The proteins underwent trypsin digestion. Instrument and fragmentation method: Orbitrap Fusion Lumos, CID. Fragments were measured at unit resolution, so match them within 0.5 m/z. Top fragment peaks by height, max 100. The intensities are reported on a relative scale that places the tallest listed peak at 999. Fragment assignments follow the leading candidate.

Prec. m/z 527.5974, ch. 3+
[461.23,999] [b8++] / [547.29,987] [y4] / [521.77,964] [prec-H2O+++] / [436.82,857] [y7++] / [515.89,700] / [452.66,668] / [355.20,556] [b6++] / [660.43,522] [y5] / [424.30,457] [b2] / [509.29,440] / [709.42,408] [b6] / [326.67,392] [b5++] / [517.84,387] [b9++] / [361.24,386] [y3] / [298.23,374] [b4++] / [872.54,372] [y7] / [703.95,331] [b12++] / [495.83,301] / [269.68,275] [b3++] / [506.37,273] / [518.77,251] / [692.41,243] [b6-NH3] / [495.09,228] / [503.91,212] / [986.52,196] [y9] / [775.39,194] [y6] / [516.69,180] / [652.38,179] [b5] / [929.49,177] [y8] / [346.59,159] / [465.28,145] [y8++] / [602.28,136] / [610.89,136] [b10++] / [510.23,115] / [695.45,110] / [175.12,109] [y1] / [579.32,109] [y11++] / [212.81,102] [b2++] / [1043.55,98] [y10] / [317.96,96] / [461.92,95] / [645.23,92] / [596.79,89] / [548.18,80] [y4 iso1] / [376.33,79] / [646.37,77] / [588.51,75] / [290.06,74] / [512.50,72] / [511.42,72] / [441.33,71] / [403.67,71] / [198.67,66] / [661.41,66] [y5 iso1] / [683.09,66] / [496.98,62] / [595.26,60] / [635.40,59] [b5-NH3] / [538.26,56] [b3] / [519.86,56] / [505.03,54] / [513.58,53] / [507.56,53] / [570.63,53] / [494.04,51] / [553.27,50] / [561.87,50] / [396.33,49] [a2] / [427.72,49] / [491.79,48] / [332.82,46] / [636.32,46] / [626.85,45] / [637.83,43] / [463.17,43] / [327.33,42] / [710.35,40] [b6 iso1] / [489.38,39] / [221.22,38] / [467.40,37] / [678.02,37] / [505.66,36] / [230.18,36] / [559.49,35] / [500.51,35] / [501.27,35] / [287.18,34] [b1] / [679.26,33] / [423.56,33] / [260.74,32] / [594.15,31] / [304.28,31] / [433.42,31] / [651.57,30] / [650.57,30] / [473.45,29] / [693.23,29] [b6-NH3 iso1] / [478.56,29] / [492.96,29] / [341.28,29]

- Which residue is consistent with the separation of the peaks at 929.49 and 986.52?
  The observed gap, 57.03, agrees with the residue mass of glycine (G), 57.02.

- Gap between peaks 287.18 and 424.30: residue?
  Taking the difference yields 137.12, in agreement with histidine (H), residue mass 137.06.

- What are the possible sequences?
  [+229.1629]-GHNGGGPDLWADR, confident, 99%

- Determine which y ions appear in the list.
  y1, y3, y4, y5, y6, y7, y8, y9, y10 and y11.

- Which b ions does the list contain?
  b1, b2, b3, b4, b5, b6, b8, b9, b10 and b12.

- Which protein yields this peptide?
  Microtubule cross-linking factor 1 (MTCL1, Q9Y4B5), residues 1442 to 1454.